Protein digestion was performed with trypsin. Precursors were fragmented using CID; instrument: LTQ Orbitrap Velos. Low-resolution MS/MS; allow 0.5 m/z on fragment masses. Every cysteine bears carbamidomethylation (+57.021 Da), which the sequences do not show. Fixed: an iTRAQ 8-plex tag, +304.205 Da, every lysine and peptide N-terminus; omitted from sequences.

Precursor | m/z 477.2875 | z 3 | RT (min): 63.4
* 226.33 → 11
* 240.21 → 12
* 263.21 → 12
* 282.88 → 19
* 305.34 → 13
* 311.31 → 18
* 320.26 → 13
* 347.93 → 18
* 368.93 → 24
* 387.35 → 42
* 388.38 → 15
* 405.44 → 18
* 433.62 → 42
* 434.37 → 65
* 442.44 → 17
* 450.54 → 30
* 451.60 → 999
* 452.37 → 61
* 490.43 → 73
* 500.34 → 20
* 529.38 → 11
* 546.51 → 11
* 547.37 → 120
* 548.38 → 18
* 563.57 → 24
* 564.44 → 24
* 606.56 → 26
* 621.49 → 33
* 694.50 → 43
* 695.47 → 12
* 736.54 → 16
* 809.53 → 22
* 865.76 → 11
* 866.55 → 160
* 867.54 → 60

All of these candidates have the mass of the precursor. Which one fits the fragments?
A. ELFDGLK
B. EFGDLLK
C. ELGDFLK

ELFDGLK, listed as A.

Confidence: very high, 99%
Fragment annotation:
- y4(2+), 368.93
- y1, 451.60
- b2, 547.37
- b2+i, 548.38
- y2, 564.44
- y3, 621.49
- b3, 694.50
- b3+i, 695.47
- y4, 736.54
- b4, 809.53
- b5, 866.55
- b5+i, 867.54